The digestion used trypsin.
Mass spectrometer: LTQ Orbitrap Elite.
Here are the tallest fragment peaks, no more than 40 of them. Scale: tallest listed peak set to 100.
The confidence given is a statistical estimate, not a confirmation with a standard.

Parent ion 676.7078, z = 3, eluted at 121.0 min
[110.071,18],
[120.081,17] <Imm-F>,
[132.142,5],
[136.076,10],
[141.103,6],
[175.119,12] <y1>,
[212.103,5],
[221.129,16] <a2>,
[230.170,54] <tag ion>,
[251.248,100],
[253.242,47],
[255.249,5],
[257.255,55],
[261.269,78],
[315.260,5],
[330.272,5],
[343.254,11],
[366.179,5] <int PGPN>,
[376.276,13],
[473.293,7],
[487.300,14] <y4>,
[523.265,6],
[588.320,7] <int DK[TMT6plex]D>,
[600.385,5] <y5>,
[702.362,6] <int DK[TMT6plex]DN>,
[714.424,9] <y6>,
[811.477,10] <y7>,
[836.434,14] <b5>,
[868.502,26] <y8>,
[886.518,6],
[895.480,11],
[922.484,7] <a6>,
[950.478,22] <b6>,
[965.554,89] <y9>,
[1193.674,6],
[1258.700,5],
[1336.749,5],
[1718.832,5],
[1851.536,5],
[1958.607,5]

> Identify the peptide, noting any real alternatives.
TFDK[TMT6plex]DNIPGPNIAQIR - 99%